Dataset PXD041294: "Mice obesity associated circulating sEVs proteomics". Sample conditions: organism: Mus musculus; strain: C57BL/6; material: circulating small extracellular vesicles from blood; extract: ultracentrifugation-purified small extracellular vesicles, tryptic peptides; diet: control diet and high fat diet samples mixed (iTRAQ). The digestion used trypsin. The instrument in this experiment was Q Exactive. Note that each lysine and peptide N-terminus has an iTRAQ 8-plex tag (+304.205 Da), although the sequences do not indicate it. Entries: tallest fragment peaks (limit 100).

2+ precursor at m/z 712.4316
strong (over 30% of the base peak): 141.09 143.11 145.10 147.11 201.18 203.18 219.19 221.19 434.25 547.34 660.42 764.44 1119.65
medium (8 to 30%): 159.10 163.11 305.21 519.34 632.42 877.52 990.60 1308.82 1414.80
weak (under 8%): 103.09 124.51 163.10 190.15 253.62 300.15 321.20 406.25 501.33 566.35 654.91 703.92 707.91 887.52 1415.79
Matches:
  ELLPTKD (90%)
Modified residues: only the fixed ones; Share of listed intensity explained: 46%; Peptide ends: one end was not made by the enzyme; Residues the ladder does not order: P4-T5, K6-D7
Peaks accounted for: 566.35: y2 | 764.44: y4 | 877.52: y5 | 990.60: y6 | 434.25: b1 | 547.34: b2 | 660.42: b3 | 406.25: a1 | 519.34: a2 | 632.42: a3 | 703.92: p-NH3++ | 305.21: intact tag